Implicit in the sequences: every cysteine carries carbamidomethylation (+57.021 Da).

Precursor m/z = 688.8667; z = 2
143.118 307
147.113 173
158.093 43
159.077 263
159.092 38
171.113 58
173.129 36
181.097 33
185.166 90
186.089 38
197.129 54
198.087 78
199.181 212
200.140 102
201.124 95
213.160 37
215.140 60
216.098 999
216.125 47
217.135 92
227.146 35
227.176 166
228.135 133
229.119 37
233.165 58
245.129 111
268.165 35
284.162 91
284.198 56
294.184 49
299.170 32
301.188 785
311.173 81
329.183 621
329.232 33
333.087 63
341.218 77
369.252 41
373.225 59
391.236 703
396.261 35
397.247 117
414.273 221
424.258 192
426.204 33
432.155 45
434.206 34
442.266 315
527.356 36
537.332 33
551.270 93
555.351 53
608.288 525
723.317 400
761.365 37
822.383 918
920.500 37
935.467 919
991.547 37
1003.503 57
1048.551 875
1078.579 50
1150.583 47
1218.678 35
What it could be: {"TGGILIVDGCPFK": "99%"}
Formula: C62H101N15O18S
Error: +1.4 ppm
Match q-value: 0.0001
Neutral mass: 1375.719 Da
Residues whose order the peaks leave open: T1-G2
Marked peaks: {"143.118": "int. GI-CO", "147.113": "y1+", "159.077": "b2+", "171.113": "int. GI", "185.166": "int. IV-CO", "198.087": "b3-H2O+", "199.181": "int. IL-CO", "213.160": "int. IV", "216.098": "b3+", "217.135": "int. PF-CO", "227.176": "int. IL", "228.135": "int. GGI", "245.129": "int. PF", "284.198": "int. GIL", "294.184": "y2+", "301.188": "a4+", "311.173": "b4-H2O+", "329.183": "b4+", "333.087": "int. DGC", "341.218": "int. GGIL", "373.225": "y3-H2O+", "391.236": "y3+", "414.273": "a5+", "424.258": "b5-H2O+", "432.155": "int. VDGC", "442.266": "b5+", "527.356": "a6+", "551.270": "y4+", "555.351": "b6+", "608.288": "y5+", "723.317": "y6+", "822.383": "y7+", "935.467": "y8+", "1048.551": "y9+"}

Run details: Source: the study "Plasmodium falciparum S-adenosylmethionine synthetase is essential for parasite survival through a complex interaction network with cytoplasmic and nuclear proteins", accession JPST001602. The protease here was trypsin. Fragmentation was carried out by HCD.